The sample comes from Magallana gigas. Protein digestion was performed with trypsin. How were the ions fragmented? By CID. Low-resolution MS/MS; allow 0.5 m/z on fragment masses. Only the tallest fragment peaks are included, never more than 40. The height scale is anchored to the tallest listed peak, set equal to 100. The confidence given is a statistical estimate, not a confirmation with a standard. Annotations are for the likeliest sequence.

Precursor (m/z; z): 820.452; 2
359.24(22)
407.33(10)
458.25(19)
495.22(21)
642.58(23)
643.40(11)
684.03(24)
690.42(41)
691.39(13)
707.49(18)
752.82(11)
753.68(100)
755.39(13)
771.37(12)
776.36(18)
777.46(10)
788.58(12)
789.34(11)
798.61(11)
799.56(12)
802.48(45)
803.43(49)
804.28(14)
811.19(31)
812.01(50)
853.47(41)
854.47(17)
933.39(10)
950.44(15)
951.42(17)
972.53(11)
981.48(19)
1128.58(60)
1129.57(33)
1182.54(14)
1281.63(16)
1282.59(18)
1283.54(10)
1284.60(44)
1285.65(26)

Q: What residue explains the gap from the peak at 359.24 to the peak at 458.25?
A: The residue matching the gap of 99.01 is valine (V), residue mass 99.07.

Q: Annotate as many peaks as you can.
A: 359.24: y3, 458.25: y4, 755.39: y7, 1284.60: y12, 707.49: y13 2+, 1182.54: b11, 1281.63: b12, 642.58: y6 or y12 2+, 811.19: precursor-H2O 2+, 1285.65: y12 isotope

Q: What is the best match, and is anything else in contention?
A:
1. LIEPSDMVLLAVPDK [99%]

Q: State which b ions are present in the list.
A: b11 and b12.